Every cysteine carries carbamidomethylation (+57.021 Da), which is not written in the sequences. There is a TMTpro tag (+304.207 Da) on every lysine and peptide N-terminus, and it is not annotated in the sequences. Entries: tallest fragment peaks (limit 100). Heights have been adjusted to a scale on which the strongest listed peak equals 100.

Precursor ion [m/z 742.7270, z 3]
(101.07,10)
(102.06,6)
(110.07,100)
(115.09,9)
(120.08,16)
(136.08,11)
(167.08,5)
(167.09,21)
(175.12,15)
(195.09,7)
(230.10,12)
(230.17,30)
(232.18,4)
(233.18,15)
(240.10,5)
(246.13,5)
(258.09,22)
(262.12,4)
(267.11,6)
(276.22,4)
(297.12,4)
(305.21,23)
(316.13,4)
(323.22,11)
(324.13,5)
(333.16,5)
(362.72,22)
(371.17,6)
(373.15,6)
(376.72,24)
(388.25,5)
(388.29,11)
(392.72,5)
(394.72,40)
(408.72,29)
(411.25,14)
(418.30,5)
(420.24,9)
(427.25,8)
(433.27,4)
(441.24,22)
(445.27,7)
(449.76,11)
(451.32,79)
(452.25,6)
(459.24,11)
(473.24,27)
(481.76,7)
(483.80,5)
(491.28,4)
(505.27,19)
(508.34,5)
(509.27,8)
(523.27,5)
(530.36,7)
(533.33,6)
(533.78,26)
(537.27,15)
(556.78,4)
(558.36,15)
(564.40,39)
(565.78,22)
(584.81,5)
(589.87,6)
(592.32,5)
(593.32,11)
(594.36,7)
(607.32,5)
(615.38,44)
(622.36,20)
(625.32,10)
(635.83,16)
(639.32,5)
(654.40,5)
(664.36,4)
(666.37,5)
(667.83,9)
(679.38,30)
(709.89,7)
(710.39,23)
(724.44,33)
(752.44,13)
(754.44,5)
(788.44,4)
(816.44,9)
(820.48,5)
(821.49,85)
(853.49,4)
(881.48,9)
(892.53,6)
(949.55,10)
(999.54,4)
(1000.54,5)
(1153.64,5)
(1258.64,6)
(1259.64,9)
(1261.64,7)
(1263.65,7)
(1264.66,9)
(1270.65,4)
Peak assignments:
| m/z | ion |
|---|---|
| 451.32 | y1 |
| 564.40 | y2 |
| 724.44 | y3 |
| 362.72 | y3 2+ |
| 821.49 | y4 |
| 411.25 | y4 2+ |
| 892.53 | y5 |
| 949.55 | y6 |
| 1153.64 | y8 |
| 452.25 | b1 |
| 509.27 | b2 |
| 622.36 | b3 |
| 679.38 | b4 |
| 816.44 | b5 |
| 408.72 | b5 2+ |
| 473.24 | b6 2+ |
| 537.27 | b7 2+ |
| 565.78 | b8 2+ |
| 639.32 | b9 2+ |
| 667.83 | b10 2+ |
| 445.27 | b2-CH4SO |
| 558.36 | b3-CH4SO |
| 615.38 | b4-CH4SO |
| 752.44 | b5-CH4SO |
| 881.48 | b6-CH4SO |
| 556.78 | b8-H2O 2+ |
| 1270.65 | b10-CH4SO |
| 594.36 | a3 |
| 788.44 | a5 |
| 167.09 | int. GH-CO |
| 195.09 | int. GH |
| 230.10 | int. PC-CO |
| 258.09 | int. PC |
| 262.12 | int. GFG |
| 267.11 | int. HE |
| 324.13 | int. GHE |
| 333.16 | int. QGF |
| 371.17 | int. PCL |
| 101.07 | imm(Q) |
| 102.06 | imm(E) |
| 110.07 | imm(H) |
| 120.08 | imm(F) |
| 305.21 | cleaved tag |
Likeliest peptide: M(ox)GLGHEQGFGAPCLK [0.99]
Modifications: oxidation on M1 | Molecular formula: C85[13C]14H158N22[15N]4O27S2 | Precursor mass error: +0.4 ppm | Matched intensity: 61% | Cleavages seen: 14 of 14 | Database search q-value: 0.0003 | Species: Homo sapiens | Measured neutral mass: 2225.159 Da

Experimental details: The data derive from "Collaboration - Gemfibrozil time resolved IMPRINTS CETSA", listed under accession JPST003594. The biological source of the sample is Homo sapiens. Recorded for this sample: strain: PC3; fraction: 12. The proteins had been digested by trypsin. Spectra from Q Exactive, fragmentation method HCD.